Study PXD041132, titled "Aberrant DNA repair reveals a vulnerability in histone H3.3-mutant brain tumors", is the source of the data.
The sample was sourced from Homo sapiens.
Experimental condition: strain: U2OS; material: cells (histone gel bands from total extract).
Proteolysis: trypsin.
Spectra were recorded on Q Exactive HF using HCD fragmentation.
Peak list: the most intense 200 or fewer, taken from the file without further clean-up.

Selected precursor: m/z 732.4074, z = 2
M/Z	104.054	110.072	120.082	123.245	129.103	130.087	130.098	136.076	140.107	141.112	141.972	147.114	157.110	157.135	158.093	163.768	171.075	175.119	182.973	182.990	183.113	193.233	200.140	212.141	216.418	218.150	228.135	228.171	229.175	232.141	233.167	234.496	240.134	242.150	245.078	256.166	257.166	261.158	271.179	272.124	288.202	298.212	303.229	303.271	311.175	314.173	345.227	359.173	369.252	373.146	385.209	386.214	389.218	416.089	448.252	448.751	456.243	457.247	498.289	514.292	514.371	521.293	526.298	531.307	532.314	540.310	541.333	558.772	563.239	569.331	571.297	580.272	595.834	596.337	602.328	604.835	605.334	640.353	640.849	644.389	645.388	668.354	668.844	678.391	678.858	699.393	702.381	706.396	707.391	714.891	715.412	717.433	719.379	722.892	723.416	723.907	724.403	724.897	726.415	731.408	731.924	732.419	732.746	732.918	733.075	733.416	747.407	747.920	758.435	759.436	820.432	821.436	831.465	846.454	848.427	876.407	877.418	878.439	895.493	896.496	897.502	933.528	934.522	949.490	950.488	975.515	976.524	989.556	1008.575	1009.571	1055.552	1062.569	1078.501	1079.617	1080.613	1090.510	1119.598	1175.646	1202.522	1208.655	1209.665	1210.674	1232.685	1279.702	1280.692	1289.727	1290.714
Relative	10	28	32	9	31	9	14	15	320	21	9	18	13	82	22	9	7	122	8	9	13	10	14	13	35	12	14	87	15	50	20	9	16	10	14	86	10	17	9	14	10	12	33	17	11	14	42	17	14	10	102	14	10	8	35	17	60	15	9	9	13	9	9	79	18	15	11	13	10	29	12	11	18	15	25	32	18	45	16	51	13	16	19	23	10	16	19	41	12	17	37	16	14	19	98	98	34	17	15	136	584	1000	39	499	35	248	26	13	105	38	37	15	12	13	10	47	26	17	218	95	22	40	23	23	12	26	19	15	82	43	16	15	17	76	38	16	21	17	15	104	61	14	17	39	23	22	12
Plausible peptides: {"K(prop)AEALHNIWLGR": "85%", "(prop)-KAEALHNIWLGR": "5%"}
Same sequence; the site is what is uncertain.
Calculated monoisotopic mass: 1462.8045 Da
Mass error: -2.9 ppm
Intensity explained: 38%
Source protein: UPF0415 protein C7orf25 (C7orf25, Q9BPX7)
Residues: 123-134
Assignments for the first candidate: y1 at 175.119; y2 at 232.141; y3 at 345.227; y4 at 531.307; y5 at 644.389; y6 at 758.435; y7 at 895.493; y7++ at 448.252; y8 at 1008.575; y9 at 1079.617; y9++ at 540.310; y10 at 1208.655; y10++ at 604.835; y11 at 1279.702; y11++ at 640.353; b2 at 256.166; b3 at 385.209; b4 at 456.243; b5 at 569.331; b6 at 706.396; b7 at 820.432; b8 at 933.528; b9 at 1119.598; b10 at 1232.685; y1-H2O at 157.110; y1-NH3 at 158.093; y10-H2O++ at 595.834; a1 at 157.135; a2 at 228.171; a5 at 541.333; a6 at 678.391; precursor-H2O++ at 723.416; precursor-NH3++ at 723.907; internal-NI-CO at 200.140; internal-NI at 228.135; internal-AEA at 272.124; internal-EAL at 314.173; Imm-H at 110.072; a2 13C at 229.175; b3 13C at 386.214; y7++ 13C at 448.751; b4 13C at 457.247; y4 13C at 532.314; y10-H2O++ 13C at 596.337; y10++ 13C at 605.334; y11++ 13C at 640.849; y5 13C at 645.388; precursor-NH3++ 13C at 724.403; y6 13C at 759.436; b7 13C at 821.436; y7 13C at 896.496; y7 13C2 at 897.502; y8 13C at 1009.571; y9 13C at 1080.613; y10 13C at 1209.665; y10 13C2 at 1210.674